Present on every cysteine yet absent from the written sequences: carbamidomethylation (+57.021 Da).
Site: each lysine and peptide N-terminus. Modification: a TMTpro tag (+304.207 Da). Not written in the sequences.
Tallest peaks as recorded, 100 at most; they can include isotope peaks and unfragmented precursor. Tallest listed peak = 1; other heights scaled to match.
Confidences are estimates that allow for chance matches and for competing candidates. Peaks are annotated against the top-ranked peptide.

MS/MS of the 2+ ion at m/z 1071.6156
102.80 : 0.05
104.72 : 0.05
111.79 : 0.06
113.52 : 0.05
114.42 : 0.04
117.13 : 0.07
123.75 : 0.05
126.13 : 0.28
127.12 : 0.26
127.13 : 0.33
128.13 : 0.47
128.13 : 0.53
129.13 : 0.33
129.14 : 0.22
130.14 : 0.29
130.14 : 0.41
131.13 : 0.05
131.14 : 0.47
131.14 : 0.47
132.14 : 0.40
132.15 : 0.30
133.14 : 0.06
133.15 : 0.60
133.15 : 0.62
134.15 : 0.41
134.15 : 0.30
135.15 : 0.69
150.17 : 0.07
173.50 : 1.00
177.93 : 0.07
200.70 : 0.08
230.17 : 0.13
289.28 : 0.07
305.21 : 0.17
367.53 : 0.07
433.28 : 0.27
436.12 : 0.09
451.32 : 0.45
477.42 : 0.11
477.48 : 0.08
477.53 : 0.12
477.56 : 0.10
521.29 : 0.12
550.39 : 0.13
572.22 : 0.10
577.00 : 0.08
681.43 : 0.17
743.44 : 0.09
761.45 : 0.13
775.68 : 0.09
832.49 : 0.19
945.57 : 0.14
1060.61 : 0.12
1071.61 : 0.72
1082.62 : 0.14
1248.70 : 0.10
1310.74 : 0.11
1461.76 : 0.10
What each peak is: 126.13 (reporter ion), 127.12 (reporter ion), 127.13 (reporter ion), 128.13 (reporter ion), 128.13 (reporter ion), 129.13 (reporter ion), 129.14 (reporter ion), 130.14 (reporter ion), 130.14 (reporter ion), 131.13 (reporter ion), 131.14 (reporter ion), 131.14 (reporter ion), 132.14 (reporter ion), 132.15 (reporter ion), 133.14 (reporter ion), 133.15 (reporter ion), 133.15 (reporter ion), 134.15 (reporter ion), 134.15 (reporter ion), 135.15 (reporter ion), 305.21 (tag ion), 433.28 (b1), 451.32 (y1), 550.39 (y2), 681.43 (y3), 743.44 (b4-H2O), 761.45 (b4), 832.49 (b5), 945.57 (b6), 1060.61 (b7), 1082.62 (y7), 1248.70 (b9), 1310.74 (y9)
Best match: QLSQALDTSNVMVK (90%)
PTMs: only the fixed ones
Error: +7.2 ppm
Explained intensity: 73%
Backbone bonds with an ion: 9 of 13
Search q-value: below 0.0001
From protein: Inverted formin-2 (Inf2, Q0GNC1)
Species: Mus musculus
Order not shown by the fragments: L2-Q4, T8-S9, N10-V11

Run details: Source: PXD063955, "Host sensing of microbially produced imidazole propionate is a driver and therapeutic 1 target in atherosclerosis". Species: Mus musculus. Proteolysis: trypsin. Acquisition details: instrument Orbitrap Fusion, fragmentation HCD.